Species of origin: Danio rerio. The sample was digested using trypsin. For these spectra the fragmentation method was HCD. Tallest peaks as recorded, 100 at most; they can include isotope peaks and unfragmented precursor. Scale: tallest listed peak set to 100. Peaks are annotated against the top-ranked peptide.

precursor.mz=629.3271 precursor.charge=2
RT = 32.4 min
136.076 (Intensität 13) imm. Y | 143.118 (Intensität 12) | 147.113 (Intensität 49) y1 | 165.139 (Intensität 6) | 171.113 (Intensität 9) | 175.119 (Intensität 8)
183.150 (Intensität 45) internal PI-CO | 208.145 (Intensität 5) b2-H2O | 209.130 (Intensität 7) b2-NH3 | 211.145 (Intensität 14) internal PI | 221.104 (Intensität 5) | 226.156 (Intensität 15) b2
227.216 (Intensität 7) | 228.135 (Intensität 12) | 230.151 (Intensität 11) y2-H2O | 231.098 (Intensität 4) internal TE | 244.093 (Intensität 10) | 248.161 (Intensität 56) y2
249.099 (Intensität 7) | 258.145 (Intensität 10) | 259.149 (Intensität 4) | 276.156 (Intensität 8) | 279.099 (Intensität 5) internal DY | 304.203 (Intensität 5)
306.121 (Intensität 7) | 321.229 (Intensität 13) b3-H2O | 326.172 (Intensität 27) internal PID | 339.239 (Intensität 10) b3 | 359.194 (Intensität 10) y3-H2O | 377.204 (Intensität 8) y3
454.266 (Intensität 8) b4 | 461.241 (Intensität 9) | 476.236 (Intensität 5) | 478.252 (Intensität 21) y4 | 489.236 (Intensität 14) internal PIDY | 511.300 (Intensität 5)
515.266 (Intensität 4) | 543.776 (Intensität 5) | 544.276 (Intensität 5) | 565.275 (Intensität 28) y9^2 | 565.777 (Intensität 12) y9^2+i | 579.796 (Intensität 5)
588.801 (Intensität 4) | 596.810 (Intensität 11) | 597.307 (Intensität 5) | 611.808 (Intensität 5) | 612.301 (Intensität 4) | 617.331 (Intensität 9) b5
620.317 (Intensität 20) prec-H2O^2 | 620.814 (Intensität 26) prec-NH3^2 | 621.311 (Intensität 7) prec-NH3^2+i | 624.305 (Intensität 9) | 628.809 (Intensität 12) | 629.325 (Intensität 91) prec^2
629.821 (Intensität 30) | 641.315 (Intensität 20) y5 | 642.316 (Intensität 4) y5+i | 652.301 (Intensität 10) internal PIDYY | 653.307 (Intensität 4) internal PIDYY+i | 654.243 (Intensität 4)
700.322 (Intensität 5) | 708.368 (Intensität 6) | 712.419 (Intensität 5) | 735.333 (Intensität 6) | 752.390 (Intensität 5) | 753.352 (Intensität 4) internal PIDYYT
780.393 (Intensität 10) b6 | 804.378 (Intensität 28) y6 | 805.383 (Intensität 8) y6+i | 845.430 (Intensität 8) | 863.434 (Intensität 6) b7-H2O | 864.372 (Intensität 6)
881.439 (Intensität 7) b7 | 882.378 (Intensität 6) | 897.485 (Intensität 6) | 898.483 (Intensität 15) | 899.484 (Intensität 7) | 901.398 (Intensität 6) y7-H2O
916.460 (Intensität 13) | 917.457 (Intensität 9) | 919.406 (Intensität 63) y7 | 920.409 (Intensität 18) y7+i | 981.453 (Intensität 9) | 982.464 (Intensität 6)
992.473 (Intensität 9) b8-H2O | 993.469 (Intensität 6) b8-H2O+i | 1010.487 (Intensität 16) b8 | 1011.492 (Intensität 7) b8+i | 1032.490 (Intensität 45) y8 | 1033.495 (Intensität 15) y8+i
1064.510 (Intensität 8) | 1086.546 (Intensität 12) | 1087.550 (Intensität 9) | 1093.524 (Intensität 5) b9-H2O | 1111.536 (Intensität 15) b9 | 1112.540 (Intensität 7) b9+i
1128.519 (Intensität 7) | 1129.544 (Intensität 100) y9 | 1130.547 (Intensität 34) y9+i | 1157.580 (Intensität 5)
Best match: KPIDYYTETK (strong, 90%)
Modified residues: none; Formula: C58H88N12O19; Monoisotopic mass: 1256.6289 Da; Precursor error: +8.6 ppm; Explained intensity: 72%; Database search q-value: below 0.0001; Protein: Sterol-4-alpha-carboxylate 3-dehydrogenase, decarboxylating isoform X1 (nsdhl, A0AC58H6B7); Species: Danio rerio; Measured neutral mass: 1256.640 Da; Stretches of unproven order: none